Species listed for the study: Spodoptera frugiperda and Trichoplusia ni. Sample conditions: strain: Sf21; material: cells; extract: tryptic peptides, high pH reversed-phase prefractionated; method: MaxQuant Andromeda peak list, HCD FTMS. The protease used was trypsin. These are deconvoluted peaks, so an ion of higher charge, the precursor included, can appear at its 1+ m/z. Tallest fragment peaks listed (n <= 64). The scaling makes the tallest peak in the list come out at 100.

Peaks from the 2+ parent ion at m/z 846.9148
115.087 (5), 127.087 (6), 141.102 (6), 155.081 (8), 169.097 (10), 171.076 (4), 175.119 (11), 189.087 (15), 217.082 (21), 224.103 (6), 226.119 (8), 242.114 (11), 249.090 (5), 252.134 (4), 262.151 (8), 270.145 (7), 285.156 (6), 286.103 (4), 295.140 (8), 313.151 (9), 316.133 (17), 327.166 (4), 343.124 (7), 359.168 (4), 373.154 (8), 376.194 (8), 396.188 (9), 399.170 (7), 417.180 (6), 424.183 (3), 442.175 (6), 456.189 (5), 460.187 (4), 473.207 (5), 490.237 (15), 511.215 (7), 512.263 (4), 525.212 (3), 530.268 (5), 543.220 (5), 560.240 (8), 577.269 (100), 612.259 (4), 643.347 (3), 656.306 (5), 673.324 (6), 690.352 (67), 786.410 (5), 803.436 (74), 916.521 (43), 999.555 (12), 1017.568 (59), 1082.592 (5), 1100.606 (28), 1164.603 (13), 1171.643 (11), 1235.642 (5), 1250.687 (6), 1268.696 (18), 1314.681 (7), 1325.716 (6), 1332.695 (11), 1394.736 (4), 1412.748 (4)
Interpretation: SESGPAM[Oxidation]TLLISNNSR 0.99
PTMs: oxidation on M7
Chemical formula: C68H117N21O27S
Explained intensity: 87%
Bond coverage: 13 of 15
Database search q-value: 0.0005
Measured neutral mass: 1691.815 Da
Order not shown by the fragments: S1-E2, S3-G4
Interpreted peaks: 127.087 int GP-CO, 141.102 int PA-CO, 155.081 int GP, 169.097 int PA, 175.119 y1, 189.087 a2, 217.082 b2, 224.103 int SGP-H2O, 226.119 int GPA, 242.114 int SGP, 249.090 int M[Oxidation]T, 262.151 y2, 286.103 b3-H2O, 313.151 int SGPA, 316.133 int PAM[Oxidation], 343.124 b4-H2O, 359.168 y3-NH3, 373.154 int GPAM[Oxidation], 376.194 y3, 417.180 int PAM[Oxidation]T, 473.207 y4-NH3, 490.237 y4, 511.215 b6-H2O, 530.268 int PAM[Oxidation]TL, 560.240 y5-NH3, 577.269 y5, 612.259 b7-CH4SO, 643.347 int PAM[Oxidation]TLL, 673.324 y6-NH3, 690.352 y6, 786.410 y7-NH3, 803.436 y7, 916.521 y8, 999.555 y9-H2O, 1017.568 y9, 1100.606 y10-CH4SO, 1164.603 y10, 1171.643 y11-CH4SO, 1235.642 y11, 1268.696 y12-CH4SO, 1314.681 y12-H2O, 1325.716 y13-CH4SO, 1332.695 y12, 1412.748 y14-CH4SO